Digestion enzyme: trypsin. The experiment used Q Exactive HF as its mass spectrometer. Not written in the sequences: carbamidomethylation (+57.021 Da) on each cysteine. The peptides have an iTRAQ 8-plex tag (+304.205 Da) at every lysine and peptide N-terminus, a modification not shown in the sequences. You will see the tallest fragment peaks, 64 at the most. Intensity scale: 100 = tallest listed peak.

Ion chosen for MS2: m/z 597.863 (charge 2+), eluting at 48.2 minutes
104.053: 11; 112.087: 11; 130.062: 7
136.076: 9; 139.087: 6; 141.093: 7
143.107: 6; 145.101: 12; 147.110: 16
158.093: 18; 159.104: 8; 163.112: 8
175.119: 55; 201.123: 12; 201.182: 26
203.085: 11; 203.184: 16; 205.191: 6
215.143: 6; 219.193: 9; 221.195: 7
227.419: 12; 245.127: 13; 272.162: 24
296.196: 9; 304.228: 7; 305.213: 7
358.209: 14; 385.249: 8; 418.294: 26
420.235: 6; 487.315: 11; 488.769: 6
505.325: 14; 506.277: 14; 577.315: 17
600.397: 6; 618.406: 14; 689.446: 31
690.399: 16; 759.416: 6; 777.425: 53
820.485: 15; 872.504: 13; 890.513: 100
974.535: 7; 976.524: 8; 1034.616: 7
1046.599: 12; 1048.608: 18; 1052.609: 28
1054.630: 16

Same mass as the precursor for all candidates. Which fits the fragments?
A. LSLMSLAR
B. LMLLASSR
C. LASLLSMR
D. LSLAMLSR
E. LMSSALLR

Choose D, LSLAMLSR.

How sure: firm
Assignments: y_1 at 175.119; y_7 at 777.425; b_4 at 689.446; b_1 at 418.294; int. SLA at 272.162; y_1-NH3 at 158.093; y_5 at 577.315; y_6 at 690.399; b_5 at 820.485; y_4 at 506.277; b_2 at 505.325; y_3-NH3 at 358.209; b_3 at 618.406; y_2-NH3 at 245.127; int. SL at 201.123; imm M at 104.053; imm R-NH3 at 112.087; int. AM at 203.085; b_2-H2O at 487.315; whole tag at 305.213; b_3-H2O at 600.397; y_7-H2O at 759.416